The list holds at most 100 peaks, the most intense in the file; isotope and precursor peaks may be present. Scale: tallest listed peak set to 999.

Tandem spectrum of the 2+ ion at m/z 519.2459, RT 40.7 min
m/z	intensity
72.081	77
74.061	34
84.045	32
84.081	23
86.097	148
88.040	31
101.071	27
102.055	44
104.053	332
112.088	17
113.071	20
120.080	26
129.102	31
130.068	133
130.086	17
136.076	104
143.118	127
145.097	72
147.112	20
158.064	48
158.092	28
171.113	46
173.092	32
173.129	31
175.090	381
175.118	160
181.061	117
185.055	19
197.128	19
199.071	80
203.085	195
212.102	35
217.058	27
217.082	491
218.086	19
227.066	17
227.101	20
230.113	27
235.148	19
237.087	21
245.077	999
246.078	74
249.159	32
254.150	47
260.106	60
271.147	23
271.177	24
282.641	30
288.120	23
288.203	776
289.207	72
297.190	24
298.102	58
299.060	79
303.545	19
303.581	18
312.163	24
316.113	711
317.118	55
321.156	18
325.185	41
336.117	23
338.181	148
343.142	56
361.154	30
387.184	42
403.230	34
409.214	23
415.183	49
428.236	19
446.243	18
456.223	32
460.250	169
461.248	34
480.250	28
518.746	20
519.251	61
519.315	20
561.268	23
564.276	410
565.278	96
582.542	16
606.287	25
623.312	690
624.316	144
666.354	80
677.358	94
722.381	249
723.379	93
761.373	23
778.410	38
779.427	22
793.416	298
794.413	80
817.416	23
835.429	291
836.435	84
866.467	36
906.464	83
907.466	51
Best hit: DEAVYGDLR (prob. 99%)
Chemical formula: C44H68N12O17; Calculated mass: 1036.4825 Da; Mass error: -5.1 ppm; Bond coverage: 7 of 8; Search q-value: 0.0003; Species: Bos taurus; Precursor neutral mass: 1036.477 Da
Ions assigned: 245.08: b2, 288.20: y2, 316.11: b3, 623.31: y5, 217.08: a2, 793.42: y7, 722.38: y6, 460.25: y4, 175.12: y1, 86.10: immonium L/I, 624.32: y5 isotope, 143.12: internal AV-28, 136.08: immonium Y, 723.38: y6 isotope, 794.41: y7 isotope, 72.08: immonium V, 246.08: b2 isotope, 289.21: y2 isotope, 519.25: p^2+, 298.10: b3-18, 317.12: b3 isotope, 415.18: b4, 171.11: internal AV, 102.06: immonium E, 387.18: a4, 403.23: y3, 84.05: immonium E-18, 88.04: a1, 158.09: y1-17, 606.29: y5-17, 271.18: y2-17, 312.16: y5^2+, 336.12: internal YGD, 288.12: a3, 218.09: a2 isotope, 112.09: immonium R-17, 227.07: b2-18
Apparently also in the isolation window: MAGTLPEYR (2+), giving 203.09: b2, 260.11: b3, 338.18: y2, 361.15: b4, 564.28: y4, 677.36: y5, 778.41: y6, 835.43: y7, 906.46: y8

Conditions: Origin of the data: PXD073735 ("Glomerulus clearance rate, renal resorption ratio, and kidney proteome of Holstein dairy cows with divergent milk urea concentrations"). Organism(s): Bos taurus. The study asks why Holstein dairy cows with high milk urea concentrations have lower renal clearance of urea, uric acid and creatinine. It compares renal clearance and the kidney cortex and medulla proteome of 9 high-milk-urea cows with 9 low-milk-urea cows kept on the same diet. Sample conditions: strain: German Holstein; material: kidney cortex and medulla; medium: total mixed ration, 15% crude protein. Proteins were cut into peptides with trypsin. Acquisition instrument: Q Exactive HF.